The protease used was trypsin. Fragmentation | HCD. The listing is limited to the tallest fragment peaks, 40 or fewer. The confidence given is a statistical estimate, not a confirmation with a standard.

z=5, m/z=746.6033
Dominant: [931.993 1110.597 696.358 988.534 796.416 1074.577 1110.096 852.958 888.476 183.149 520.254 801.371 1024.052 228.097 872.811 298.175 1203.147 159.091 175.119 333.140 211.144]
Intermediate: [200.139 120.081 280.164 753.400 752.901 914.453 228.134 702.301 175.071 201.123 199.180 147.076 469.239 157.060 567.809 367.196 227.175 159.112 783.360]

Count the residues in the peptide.
37 residues.

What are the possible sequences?
1) SSASPTGNVLLSPLSVATALSALSLGAEHRTESVIHR, confident

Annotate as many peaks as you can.
y1 at 175.119 | y9²⁺ at 567.809 | y12²⁺ at 696.358 | y13²⁺ at 752.901 | y14²⁺ at 796.416 | y15²⁺ at 852.958 | y16²⁺ at 888.476 | y17²⁺ at 931.993 | y18²⁺ at 988.534 | y19²⁺ at 1024.052 | y20²⁺ at 1074.577 | y21²⁺ at 1110.096 | y23²⁺ at 1203.147 | b2 at 175.071 | b4 at 333.140 | b8 at 702.301 | b9 at 801.371 | b10 at 914.453 | b2-H2O at 157.060 | b3-H2O at 228.097 | b9-H2O at 783.360 | a2 at 147.076 | internal-PL-CO at 183.149 | internal-LL-CO at 199.180 | internal-LS at 201.123 | internal-PL at 211.144 | internal-LL at 227.175 | internal-LSP-H2O at 280.164 | internal-LSP at 298.175 | internal-PTGNV at 469.239 | y13²⁺ isotope at 753.400 | y21²⁺ isotope at 1110.597

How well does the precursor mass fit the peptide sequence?
Calculation gives m/z 746.6044, hence an error of -1.5 ppm.

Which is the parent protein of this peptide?
Pigment epithelium-derived factor (Serpinf1, P97298), residues 69 to 105.

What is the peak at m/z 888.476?
m/z: 888.476 | Ion: y16²⁺ | Description: the last 16 residues (ALSLGAEHRTESVIHR), charge 2+